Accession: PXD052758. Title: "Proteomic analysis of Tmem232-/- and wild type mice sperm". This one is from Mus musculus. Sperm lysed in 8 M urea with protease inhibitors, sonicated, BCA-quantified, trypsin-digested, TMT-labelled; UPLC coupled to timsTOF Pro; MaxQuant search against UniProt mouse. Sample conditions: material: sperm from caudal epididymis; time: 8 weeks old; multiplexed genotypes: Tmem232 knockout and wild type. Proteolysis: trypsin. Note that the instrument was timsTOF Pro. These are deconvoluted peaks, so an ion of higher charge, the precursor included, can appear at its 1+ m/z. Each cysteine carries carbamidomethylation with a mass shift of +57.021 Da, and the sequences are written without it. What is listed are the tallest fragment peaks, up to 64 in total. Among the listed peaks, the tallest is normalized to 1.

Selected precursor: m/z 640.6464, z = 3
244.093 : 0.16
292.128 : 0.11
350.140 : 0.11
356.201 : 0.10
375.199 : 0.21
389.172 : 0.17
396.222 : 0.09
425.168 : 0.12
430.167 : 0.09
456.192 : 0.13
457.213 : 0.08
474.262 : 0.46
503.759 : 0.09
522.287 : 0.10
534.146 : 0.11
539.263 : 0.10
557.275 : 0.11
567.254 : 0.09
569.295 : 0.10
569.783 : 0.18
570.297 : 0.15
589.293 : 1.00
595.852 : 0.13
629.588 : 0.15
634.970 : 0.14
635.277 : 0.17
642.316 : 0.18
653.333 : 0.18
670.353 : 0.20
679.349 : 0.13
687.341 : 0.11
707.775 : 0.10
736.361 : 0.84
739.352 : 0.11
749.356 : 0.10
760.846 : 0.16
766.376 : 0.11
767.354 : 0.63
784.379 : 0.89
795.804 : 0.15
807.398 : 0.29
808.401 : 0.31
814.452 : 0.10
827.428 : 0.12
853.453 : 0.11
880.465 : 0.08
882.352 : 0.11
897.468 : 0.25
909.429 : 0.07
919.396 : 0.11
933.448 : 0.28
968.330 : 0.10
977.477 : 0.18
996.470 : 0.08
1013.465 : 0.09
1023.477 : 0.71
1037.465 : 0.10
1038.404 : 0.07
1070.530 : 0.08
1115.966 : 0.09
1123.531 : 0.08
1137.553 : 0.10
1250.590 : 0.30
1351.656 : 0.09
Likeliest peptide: KDDPLTNLN(+0.98)TAFDVAER
Probability correct: 65%
Lower-ranked matches: none close
Measured neutral mass: 1918.917 Da
Assigned peaks: 375.199 [y3]; 474.262 [y4]; 557.275 [b10^2]; 569.295 [b5]; 589.293 [y5]; 634.970 [precursor-NH3^3]; 670.353 [b6]; 736.361 [y6]; 766.376 [b7-H2O]; 767.354 [b7-NH3]; 784.379 [b7]; 807.398 [y7]; 897.468 [b8]; 1023.477 [y9]; 1250.590 [y11]; 1351.656 [y12]